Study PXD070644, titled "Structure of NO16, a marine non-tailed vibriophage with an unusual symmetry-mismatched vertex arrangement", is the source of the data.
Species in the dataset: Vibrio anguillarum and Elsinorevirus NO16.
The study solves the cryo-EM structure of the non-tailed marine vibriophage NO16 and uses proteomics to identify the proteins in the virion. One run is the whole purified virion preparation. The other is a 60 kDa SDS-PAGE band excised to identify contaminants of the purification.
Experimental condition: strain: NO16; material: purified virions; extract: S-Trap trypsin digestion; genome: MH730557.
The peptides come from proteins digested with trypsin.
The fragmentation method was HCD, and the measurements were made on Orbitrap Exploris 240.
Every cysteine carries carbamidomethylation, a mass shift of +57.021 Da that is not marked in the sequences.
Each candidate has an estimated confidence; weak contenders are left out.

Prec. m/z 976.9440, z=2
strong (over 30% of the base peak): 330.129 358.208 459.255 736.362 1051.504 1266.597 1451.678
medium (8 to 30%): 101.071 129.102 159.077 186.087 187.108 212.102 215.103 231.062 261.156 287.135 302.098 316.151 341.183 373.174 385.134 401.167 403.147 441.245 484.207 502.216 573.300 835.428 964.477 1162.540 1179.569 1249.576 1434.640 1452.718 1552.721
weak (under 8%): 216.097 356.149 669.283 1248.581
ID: VDDATGQSQSEVYNTPNK (99%)
PTMs: none | Error: -1.3 ppm | Bonds covered: 14 of 17 | Neutral mass: 1951.873 Da
Fragment matches: Q immonium at 101.07; y1-18 at 129.10; int(TG) at 159.08; int(GQ) at 186.09; a2 at 187.11; int(PN) at 212.10; b2 at 215.10; int(QS) at 216.10; int(DD) at 231.06; y2 at 261.16; int(TGQ) at 287.14; int(DDA) at 302.10; int(SEV) at 316.15; b3 at 330.13; y3-17 at 341.18; y3 at 358.21; a4 at 373.17; b4 at 401.17; int(DDAT) at 403.15; y4-18 at 441.25; y4 at 459.26; b5-18 at 484.21; b5 at 502.22; y5 at 573.30; b7-18 at 669.28; y6 at 736.36; y7 at 835.43; y8 at 964.48; y9 at 1051.50; y10-17 at 1162.54; y10 at 1179.57; y11-18 at 1248.58; y11-17 at 1249.58; y11 at 1266.60; y13-17 at 1434.64; y13 at 1451.68; y14 at 1552.72